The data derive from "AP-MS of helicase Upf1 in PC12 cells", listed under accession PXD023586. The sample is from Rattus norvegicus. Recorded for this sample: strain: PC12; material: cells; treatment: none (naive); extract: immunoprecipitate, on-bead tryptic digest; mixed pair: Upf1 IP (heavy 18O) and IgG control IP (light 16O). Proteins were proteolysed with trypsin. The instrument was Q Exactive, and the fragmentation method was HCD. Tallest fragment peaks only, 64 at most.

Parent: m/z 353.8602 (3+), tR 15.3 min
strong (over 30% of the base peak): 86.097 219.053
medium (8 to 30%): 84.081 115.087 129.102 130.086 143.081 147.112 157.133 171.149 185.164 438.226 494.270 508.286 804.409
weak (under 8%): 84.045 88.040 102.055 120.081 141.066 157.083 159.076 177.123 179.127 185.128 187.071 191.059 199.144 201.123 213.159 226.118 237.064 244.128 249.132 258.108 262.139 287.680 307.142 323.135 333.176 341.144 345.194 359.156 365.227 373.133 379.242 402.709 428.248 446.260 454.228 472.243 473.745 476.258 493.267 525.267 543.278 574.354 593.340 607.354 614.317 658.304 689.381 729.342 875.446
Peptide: IAADN[Deamidated]KLADK
Estimated confidence: confident
PTMs: deamidation on N5 | Precursor mass error: -1.9 ppm | Share of listed intensity explained: 63% | Protein match: Immunoglobulin G-binding protein A (spa, P38507) | Observed mass: 1058.559 Da | Order taken from the database: none
Fragment assignments: 86.097 is L/I immonium; 129.102 is y1-H2O+; 115.087 is int. AA-CO; 84.081 is K-NH3 immonium; 147.112 is y1+; 143.081 is int. AA; 157.133 is a2+; 438.226 is y8++; 804.409 is y7+; 130.086 is y1-NH3+; 473.745 is y9++; 446.260 is y4+; 333.176 is y3+; 345.194 is y6++; 185.128 is b2+; 402.709 is y7++; 262.139 is y2+; 689.381 is y6+; 244.128 is y2-H2O+; 187.071 is int. AD; 574.354 is y5+; 159.076 is int. AD-CO; 428.248 is y4-H2O+; 258.108 is int. AAD; 875.446 is y8+; 614.317 is b6+; 472.243 is int. DN[Deamidated]KL; 359.156 is int. DN[Deamidated]K; 88.040 is D immonium; 287.680 is y5++; 373.133 is int. AADN[Deamidated]